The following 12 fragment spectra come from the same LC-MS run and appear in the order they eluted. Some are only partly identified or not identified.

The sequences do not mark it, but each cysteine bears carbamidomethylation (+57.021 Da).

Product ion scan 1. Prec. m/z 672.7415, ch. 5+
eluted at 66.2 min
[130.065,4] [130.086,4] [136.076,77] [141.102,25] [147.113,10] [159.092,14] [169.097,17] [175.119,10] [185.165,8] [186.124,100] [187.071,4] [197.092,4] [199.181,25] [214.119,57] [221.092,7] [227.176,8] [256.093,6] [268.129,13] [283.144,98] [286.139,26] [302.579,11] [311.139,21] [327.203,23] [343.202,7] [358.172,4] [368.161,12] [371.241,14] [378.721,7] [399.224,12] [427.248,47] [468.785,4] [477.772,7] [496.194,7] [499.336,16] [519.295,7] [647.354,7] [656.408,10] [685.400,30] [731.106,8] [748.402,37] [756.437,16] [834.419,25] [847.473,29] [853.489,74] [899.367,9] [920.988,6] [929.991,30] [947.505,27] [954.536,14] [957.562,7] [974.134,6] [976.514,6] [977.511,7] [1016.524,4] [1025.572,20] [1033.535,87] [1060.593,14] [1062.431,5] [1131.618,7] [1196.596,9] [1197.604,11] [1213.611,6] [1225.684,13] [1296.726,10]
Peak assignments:
175.119: y1
371.241: y3
186.124: y3 2+
499.336: y4
685.400: y6
343.202: y6 2+
756.437: y7
378.721: y7 2+
853.489: y8
427.248: y8 2+
954.536: y9
477.772: y9 2+
1025.572: y10
1225.684: y12
1296.726: y13
929.991: y18 2+
974.134: y27 3+
214.119: b2
327.203: b3
920.988: y18-H2O 2+
197.092: b2-NH3
141.102: internal PA-CO
169.097: internal PA
187.071: internal GE
199.181: internal II-CO
227.176: internal II
496.194: internal WGN(+0.98)H
136.076: immonium Y
159.092: immonium W
First choice: NVIIWGN(+0.98)HSSTQYPDVNHATVATPAGEKPVR, 0.45 / NVIIWGNHSSTQ(+0.98)YPDVNHATVATPAGEKPVR, 0.40
Precursor neutral mass: 3358.671 Da

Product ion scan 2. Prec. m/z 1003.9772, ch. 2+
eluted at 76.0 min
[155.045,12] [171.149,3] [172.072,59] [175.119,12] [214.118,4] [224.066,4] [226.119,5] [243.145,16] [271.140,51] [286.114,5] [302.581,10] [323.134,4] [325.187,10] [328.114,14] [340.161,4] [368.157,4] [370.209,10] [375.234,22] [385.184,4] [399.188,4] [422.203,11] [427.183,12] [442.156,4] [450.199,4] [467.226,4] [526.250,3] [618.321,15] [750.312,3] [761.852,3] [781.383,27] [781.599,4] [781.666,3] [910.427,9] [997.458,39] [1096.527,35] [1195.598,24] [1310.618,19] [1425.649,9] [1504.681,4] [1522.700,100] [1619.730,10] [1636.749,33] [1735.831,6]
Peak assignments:
175.119: y1
375.234: y3
618.321: y6
781.383: y7
997.458: y9
1195.598: y11
1310.618: y12
1425.649: y13
1522.700: y14
761.852: y14 2+
1636.749: y15
172.072: b2
271.140: b3
370.209: b4
910.427: b9
1096.527: b11
1504.681: y14-H2O
1619.730: y15-NH3
155.045: b2-NH3
467.226: b5-NH3
243.145: a3
214.118: internal NV
328.114: internal PDD
427.183: internal PDDV
442.156: internal NPDD
526.250: internal PDDVV
First choice: GNVVNPDDVVSEYGADSLR at M+1, 0.99
Molecular formula: C84H132N24O33; Calculated monoisotopic mass: 2004.9389 Da; Backbone bonds with an ion: 14 of 18; Precursor neutral mass: 2005.940 Da (M+1 peak)

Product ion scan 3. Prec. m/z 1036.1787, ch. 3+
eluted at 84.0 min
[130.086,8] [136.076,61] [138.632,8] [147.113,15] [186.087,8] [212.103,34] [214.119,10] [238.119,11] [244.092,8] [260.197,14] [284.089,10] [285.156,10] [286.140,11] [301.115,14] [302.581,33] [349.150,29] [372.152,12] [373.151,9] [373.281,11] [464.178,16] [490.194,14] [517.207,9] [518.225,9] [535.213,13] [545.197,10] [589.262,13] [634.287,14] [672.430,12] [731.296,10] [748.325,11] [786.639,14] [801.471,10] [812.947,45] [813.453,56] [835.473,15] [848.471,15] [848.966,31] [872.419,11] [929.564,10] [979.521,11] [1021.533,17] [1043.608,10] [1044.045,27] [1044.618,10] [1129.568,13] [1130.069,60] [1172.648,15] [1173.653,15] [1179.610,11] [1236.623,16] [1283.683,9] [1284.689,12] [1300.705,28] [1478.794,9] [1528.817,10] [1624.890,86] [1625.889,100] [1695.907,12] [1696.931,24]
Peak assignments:
147.113: y1
260.197: y2
373.281: y3
672.430: y6
801.471: y7
929.564: y8
1043.608: y9
1172.648: y10
1300.705: y11
1624.890: y14
812.947: y14 2+
848.471: y15 2+
1129.568: y21 2+
349.150: b3
464.178: b4
535.213: b5
634.287: b6
748.325: b7
130.086: y1-NH3
1283.683: y11-NH3
517.207: b5-H2O
731.296: b7-NH3
186.087: internal GQ
212.103: internal PN
214.119: internal VN
244.092: internal QD
285.156: internal AVN
286.140: internal DAV
301.115: internal GQD
372.152: internal QEN
136.076: immonium Y
813.453: y14 2+ iso1
848.966: y15 2+ iso1
1044.618: y9 iso1
1130.069: y21 2+ iso1
1173.653: y10 iso1
1284.689: y11-NH3 iso1
1625.889: y14 iso1
First choice: YGQDAVNVGDEGGFAPNIQENKEGLELLK at M+2, 0.75 / YGQDAVNVGDEGGFAPN(+0.98)IQENKEGLELLK at M+1, 0.20
Precursor neutral mass: 3105.514 Da (M+2 peak)

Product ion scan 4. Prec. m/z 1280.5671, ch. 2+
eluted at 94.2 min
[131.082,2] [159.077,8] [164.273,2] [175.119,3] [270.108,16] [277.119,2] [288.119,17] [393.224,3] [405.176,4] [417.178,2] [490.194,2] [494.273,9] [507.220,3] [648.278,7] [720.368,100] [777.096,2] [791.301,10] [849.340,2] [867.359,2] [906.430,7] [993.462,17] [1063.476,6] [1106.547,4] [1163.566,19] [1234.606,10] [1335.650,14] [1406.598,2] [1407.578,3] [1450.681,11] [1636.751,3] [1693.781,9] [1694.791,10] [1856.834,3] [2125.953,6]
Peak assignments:
175.119: y1
393.224: y3
494.273: y4
720.368: y6
906.430: y8
993.462: y9
1106.547: y10
1163.566: y11
1234.606: y12
1335.650: y13
1450.681: y14
1636.751: y15
1693.781: y16
1856.834: y17
2125.953: y20
1063.476: y20 2+
159.077: b2
288.119: b3
867.359: b8
270.108: b3-H2O
417.178: b4-H2O
849.340: b8-H2O
131.082: a2
277.119: internal EF
490.194: internal PGDYG
1694.791: y16 iso1
First choice: TGEFPGDYGWDTAGLSADPETFAR, 0.99
Molecular formula: C114H158N28O40; Calculated monoisotopic mass: 2559.1190 Da; Backbone bonds with an ion: 17 of 23; Precursor neutral mass: 2559.120 Da

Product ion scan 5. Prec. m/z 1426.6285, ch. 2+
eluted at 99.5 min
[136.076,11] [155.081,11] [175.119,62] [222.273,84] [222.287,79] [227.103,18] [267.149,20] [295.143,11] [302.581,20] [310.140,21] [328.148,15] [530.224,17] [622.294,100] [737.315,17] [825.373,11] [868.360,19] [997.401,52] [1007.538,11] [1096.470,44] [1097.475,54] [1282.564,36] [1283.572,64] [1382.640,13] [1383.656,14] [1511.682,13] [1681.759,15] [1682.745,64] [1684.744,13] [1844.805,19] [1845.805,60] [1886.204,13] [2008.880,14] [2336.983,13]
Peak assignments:
175.119: y1
622.294: y5
737.315: y6
868.360: y7
997.401: y8
1096.470: y9
1282.564: y11
1681.759: y15
1844.805: y16
295.143: b2
267.149: a2
310.140: internal PET-H2O
328.148: internal PET
136.076: immonium Y
1097.475: y9 iso1
1283.572: y11 iso1
1845.805: y16 iso1
First choice: FFYGPETYYGNEVSVVEMDGQFDR at M+3, 0.90
Molecular formula: C130H177N29O42S; Calculated monoisotopic mass: 2848.2327 Da; Backbone bonds with an ion: 10 of 23; Precursor neutral mass: 2851.242 Da (M+3 peak)

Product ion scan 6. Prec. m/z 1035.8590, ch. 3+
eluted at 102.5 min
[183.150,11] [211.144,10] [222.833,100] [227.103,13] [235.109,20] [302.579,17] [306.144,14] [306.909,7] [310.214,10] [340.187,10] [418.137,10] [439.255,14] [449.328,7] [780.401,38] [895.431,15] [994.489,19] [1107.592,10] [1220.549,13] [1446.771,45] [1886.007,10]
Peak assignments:
780.401: y7
895.431: y8
994.489: y9
1107.592: y10
1446.771: y13
235.109: b2
306.144: b3
1220.549: b11
183.150: internal PI-CO
211.144: internal PI
227.103: internal EP
310.214: internal LVP
340.187: internal PEI
418.137: internal CQE
439.255: internal PIVE
First choice: YAAICQEN(+0.98)GLVPIVEPEILVDGPHDINK at M+1, 0.85
Molecular formula: C138H218N34O45S; Calculated monoisotopic mass: 3103.5536 Da; Backbone bonds with an ion: 8 of 27; Precursor neutral mass: 3104.555 Da (M+1 peak)

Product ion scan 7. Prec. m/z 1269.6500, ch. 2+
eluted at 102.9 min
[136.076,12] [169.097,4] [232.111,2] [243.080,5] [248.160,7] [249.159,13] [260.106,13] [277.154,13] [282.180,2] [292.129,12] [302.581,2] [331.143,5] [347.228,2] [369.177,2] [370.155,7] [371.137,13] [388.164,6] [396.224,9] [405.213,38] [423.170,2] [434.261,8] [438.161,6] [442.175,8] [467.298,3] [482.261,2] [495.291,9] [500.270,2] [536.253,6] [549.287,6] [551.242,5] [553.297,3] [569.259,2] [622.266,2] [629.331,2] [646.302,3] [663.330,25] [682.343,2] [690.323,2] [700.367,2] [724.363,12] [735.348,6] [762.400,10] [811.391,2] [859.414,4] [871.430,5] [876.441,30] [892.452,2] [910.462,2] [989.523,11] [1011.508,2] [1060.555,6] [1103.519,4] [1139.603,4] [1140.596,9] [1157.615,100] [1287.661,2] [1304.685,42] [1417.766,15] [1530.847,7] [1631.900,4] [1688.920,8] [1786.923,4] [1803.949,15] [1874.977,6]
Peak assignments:
248.160: y2
347.228: y3
434.261: y4
549.287: y5
663.330: y6
762.400: y7
876.441: y8
989.523: y9
1060.555: y10
1157.615: y11
1304.685: y12
1417.766: y13
1530.847: y14
1631.900: y15
1688.920: y16
1803.949: y17
1874.977: y18
277.154: b2
405.213: b3
536.253: b4
735.348: b6
859.414: y8-NH3
1139.603: y11-H2O
1140.596: y11-NH3
1287.661: y12-NH3
1786.923: y17-NH3
646.302: b5-H2O
1103.519: b10-H2O
249.159: a2
169.097: internal PA
232.111: internal QM-CO
260.106: internal QM
282.180: internal PAI
292.129: internal YQ
331.143: internal MQA
388.164: internal QMQ
396.224: internal PAIN
423.170: internal YQM
495.291: internal PAINV
136.076: immonium Y
First choice: LYQMQAN(+0.98)GTLLFPAINVNDSVTK, 0.99
Molecular formula: C113H180N28O36S; Calculated monoisotopic mass: 2537.2836 Da; Backbone bonds with an ion: 20 of 22; Precursor neutral mass: 2537.285 Da

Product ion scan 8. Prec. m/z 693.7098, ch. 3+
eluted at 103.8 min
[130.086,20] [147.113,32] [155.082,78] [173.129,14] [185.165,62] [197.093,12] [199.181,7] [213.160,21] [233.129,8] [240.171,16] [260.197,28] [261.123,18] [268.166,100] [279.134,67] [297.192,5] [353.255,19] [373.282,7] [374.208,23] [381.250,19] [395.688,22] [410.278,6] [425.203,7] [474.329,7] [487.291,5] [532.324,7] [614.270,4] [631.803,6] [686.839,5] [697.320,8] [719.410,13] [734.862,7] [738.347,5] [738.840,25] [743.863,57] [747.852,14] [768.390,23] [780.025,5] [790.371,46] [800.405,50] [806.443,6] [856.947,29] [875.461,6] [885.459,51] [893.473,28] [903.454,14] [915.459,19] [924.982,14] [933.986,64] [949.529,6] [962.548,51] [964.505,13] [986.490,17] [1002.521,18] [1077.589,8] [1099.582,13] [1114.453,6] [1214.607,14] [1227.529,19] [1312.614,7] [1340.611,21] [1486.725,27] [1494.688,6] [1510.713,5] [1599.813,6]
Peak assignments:
147.113: y1
260.197: y2
373.282: y3
474.329: y4
719.410: y6
806.443: y7
893.473: y8
964.505: y9
1077.589: y10
1214.607: y11
686.839: y13 2+
1486.725: y15
743.863: y15 2+
1599.813: y16
800.405: y16 2+
856.947: y17 2+
885.459: y18 2+
933.986: y19 2+
213.160: b2
1002.521: b11
130.086: y1-NH3
875.461: y8-H2O
734.862: y15-H2O 2+
924.982: y19-H2O 2+
185.165: a2
155.082: internal PG
268.166: internal LPG
381.250: internal LPGL
First choice: VLPGLLGGSADLASSNMTLLK plus a sodium ion in place of a proton (+21.982 Da), site not determined, 0.90
Precursor neutral mass: 2078.108 Da

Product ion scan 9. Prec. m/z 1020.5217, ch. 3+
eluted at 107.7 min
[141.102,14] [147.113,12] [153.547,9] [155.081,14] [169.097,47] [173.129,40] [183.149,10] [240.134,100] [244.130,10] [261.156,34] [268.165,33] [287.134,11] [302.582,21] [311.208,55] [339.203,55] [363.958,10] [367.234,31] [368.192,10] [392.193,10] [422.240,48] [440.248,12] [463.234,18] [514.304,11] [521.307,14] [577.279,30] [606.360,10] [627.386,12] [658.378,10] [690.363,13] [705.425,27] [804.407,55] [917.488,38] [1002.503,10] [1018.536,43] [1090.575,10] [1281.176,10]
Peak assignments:
147.113: y1
261.156: y2
392.193: y3
463.234: y4
577.279: y5
690.363: y6
804.407: y7
917.488: y8
1018.536: y9
440.248: b5
244.130: y2-NH3
422.240: b5-H2O
521.307: b6-H2O
173.129: a2
141.102: internal PA-CO
155.081: internal PG
169.097: internal PA
240.134: internal PAA
268.165: internal VPA
339.203: internal VPAA
367.234: internal VPGI
514.304: internal PGIVF
627.386: internal PGIVFL
First choice: TVPAAVPGIVFLSGGQSEEEATLNLNAMNK at M+2, 0.50 / TVPAAVPGIVFLSGGQ(+0.98)SEEEATLNLNAMNK at M+1, 0.35
Precursor neutral mass: 3058.543 Da (M+2 peak)

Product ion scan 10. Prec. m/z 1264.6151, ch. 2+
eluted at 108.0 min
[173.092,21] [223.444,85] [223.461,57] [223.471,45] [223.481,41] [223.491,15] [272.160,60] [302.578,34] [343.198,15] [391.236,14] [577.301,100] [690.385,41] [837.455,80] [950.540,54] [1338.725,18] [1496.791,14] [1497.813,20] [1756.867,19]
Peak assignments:
391.236: y3
577.301: y5
690.385: y6
837.455: y7
950.540: y8
1338.725: y12
1496.791: y14
173.092: b2
272.160: b3
343.198: b4
First choice: TAVAQDDASGDGTTSTVIFIGELMK at M+1, 0.90
Molecular formula: C107H175N27O41S; Calculated monoisotopic mass: 2526.2159 Da; Backbone bonds with an ion: 10 of 24; Precursor neutral mass: 2527.216 Da (M+1 peak)

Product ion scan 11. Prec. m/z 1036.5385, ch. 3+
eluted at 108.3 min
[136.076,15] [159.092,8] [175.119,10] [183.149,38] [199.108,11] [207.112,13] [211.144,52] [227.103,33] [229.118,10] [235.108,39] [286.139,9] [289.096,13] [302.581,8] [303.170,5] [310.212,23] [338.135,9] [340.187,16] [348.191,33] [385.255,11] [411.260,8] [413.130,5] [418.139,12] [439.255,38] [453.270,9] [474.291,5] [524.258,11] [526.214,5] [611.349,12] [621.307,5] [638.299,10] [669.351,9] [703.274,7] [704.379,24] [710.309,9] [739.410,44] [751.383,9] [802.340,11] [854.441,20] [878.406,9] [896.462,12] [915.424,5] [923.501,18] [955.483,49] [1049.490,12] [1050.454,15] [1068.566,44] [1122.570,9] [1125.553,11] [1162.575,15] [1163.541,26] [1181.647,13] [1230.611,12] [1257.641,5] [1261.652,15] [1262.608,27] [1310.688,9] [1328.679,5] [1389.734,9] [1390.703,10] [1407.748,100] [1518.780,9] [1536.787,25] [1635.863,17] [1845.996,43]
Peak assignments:
474.291: y4
611.349: y5
739.410: y7
854.441: y8
955.483: y9
1068.566: y10
1181.647: y11
1310.688: y12
1407.748: y13
704.379: y13 2+
1536.787: y14
1635.863: y15
1845.996: y17
923.501: y17 2+
235.108: b2
348.191: b3
621.307: b5
878.406: b7
1050.454: b9
1163.541: b10
1262.608: b11
1389.734: y13-H2O
1518.780: y14-H2O
207.112: a2
183.149: internal PI-CO
199.108: internal EP-CO
211.144: internal PI
227.103: internal EP
229.118: internal VE
286.139: internal N(+0.98)GL
289.096: internal CQ
310.212: internal LVP
340.187: internal PEI
418.139: internal CQE
439.255: internal PIVE
453.270: internal PEIL
136.076: immonium Y
First choice: YAIICQEN(+0.98)GLVPIVEPEILTDGAHDIVK, 0.90
Molecular formula: C139H223N33O45S; Calculated monoisotopic mass: 3106.5897 Da; Backbone bonds with an ion: 18 of 27; Precursor neutral mass: 3106.594 Da

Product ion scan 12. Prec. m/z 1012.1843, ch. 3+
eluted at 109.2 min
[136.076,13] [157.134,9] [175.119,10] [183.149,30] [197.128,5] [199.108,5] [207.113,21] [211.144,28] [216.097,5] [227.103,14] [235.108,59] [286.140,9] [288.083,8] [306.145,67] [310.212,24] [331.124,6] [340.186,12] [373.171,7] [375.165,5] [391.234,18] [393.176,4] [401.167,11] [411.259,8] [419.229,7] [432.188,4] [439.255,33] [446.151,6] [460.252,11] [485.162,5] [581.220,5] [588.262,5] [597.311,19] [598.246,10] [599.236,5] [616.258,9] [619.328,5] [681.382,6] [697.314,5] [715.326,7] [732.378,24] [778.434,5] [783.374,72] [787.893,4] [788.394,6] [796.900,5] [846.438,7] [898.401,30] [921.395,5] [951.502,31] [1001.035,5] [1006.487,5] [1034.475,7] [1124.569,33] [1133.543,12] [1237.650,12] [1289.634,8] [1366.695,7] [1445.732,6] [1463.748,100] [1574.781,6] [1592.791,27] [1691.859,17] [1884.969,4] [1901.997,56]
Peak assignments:
175.119: y1
460.252: y4
597.311: y5
783.374: y7
898.401: y8
1124.569: y10
1237.650: y11
619.328: y11 2+
1366.695: y12
1463.748: y13
732.378: y13 2+
1592.791: y14
796.900: y14 2+
1691.859: y15
846.438: y15 2+
1901.997: y17
951.502: y17 2+
1001.035: y18 2+
235.108: b2
306.145: b3
419.229: b4
921.395: b9
1034.475: b10
1133.543: b11
1445.732: y13-H2O
1574.781: y14-H2O
787.893: y14-H2O 2+
1884.969: y17-NH3
207.113: a2
391.234: a4
1006.487: a10
183.149: internal PI-CO
197.128: internal VP
199.108: internal EP-CO
211.144: internal PI
216.097: internal SQ
227.103: internal EP
286.140: internal N(+0.98)GL
288.083: internal DN(+0.98)G
310.212: internal LVP
331.124: internal SQD
340.186: internal PEI
401.167: internal DN(+0.98)GL
439.255: internal PIVE
446.151: internal SQDN(+0.98)
681.382: internal PEILLD
136.076: immonium Y
788.394: y14-H2O 2+ iso1
First choice: YAAISQDN(+0.98)GLVPIVEPEILLDGEHGIDR, 0.85 / YAAISQ(+0.98)DNGLVPIVEPEILLDGEHGIDR, 0.10
Molecular formula: C134H212N34O46; Calculated monoisotopic mass: 3033.5295 Da; Backbone bonds with an ion: 17 of 27; Precursor neutral mass: 3033.531 Da

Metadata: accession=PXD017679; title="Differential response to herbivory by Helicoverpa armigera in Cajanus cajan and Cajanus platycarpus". The sample was prepared from Cajanus cajan. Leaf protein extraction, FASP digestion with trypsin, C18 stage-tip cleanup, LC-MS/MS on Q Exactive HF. Conditions of this sample: material: leaf. Proteolysis was carried out with trypsin. Acquisition was done on Q Exactive HF.